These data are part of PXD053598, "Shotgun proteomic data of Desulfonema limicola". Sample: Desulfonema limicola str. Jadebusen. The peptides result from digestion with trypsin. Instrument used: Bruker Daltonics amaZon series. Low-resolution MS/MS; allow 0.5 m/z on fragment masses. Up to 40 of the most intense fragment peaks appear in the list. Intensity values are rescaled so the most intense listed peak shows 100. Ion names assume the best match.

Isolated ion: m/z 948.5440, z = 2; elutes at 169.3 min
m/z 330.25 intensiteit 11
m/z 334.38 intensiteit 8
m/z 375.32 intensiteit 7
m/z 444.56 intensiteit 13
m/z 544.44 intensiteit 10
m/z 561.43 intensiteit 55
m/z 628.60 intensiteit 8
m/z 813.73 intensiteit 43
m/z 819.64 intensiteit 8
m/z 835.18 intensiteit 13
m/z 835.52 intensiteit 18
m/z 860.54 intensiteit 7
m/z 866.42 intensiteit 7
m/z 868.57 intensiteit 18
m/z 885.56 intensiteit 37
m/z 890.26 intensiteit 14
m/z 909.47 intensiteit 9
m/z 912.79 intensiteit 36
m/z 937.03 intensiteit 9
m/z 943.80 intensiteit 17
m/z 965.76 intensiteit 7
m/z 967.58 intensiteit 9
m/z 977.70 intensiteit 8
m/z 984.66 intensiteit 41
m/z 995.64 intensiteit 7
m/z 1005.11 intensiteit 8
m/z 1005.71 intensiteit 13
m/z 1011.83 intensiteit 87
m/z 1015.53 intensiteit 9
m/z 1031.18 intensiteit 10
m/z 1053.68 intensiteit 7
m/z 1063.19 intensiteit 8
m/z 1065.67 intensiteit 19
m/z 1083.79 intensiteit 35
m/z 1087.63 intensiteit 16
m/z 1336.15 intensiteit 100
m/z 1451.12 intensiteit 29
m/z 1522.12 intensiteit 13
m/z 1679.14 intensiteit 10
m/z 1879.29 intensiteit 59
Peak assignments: 375.32 b3, 444.56 y4, 544.44 b5-NH3, 561.43 b5, 628.60 y6, 813.73 y8, 835.18 y16++, 868.57 b8-NH3, 885.56 b8, 912.79 y9, 967.58 b9-NH3, 984.66 b9, 1011.83 y10, 1065.67 b10-H2O, 1083.79 b10, 1336.15 y13, 1451.12 y14, 1522.12 y15, 1679.14 b16
Sequence: INFADPNIVVGQAILLAK
Reliability: 99%
Not ruled out: none close
Modifications: none; Formula: C88H146N22O24; Calculated monoisotopic mass: 1895.0880 Da; Precursor mass error: -7.7 ppm; Matched intensity: 69%; Cleavages seen: 10 of 17; Observed mass: 1895.073 Da; Order not fixed by the main ion series: I1-N2, P6-I8, G11-Q12, A13-I14, A17-K18